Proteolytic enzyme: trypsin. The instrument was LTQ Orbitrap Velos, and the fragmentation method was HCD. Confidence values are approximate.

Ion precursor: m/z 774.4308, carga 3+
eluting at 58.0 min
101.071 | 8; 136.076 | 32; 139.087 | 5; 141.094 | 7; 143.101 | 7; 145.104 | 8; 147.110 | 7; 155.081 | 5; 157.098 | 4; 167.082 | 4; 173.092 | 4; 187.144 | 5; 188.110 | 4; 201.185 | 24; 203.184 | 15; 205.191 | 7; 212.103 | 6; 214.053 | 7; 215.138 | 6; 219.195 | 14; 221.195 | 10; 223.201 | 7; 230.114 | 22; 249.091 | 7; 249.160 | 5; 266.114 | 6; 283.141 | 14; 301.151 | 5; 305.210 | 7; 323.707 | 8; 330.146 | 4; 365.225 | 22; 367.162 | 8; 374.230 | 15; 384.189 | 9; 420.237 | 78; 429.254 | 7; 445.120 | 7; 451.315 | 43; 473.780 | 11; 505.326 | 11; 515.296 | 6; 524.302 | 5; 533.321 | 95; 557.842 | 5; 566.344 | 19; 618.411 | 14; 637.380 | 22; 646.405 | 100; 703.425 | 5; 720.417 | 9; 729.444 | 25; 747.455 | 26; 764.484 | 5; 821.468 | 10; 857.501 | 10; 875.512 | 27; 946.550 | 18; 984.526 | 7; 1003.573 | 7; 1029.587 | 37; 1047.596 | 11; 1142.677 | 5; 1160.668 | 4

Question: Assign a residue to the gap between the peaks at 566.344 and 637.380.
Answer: The spacing of 71.036 matches alanine (A), whose residue mass is 71.037.

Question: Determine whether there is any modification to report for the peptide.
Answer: Yes. To report: an iTRAQ 8-plex tag on the N-terminus, oxidation on M12 and an iTRAQ 8-plex tag on K15.

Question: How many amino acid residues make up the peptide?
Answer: A total of 15 residues.

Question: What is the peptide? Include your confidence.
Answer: [+304.2054]-DLITQATLLYTM[+15.9949]ADK[+304.2054]
Confidence: 0.99

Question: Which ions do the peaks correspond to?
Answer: y1 (451.315), y2 (566.344), y3 (637.380), b1 (420.237), b2 (533.321), b3 (646.405), b4 (747.455), b5 (875.512), b6 (946.550), b7 (1047.596), b8 (1160.668), y4-CH4SO (720.417), y5-CH4SO (821.468), y6-CH4SO (984.526), b4-H2O (729.444), b5-H2O (857.501), b7-H2O (1029.587), b8-H2O (1142.677), a2 (505.326), a3 (618.411), AT-H2O internal (155.081), AT internal (173.092), IT-CO internal (187.144), TQ-H2O internal (212.103), IT internal (215.138), TQ internal (230.114), TM[+15.9949] internal (249.091), TQA-H2O internal (283.141), TQA internal (301.151), imm(Q) (101.071), imm(Y) (136.076), whole tag (305.210)

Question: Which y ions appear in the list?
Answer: y1, y2 and y3.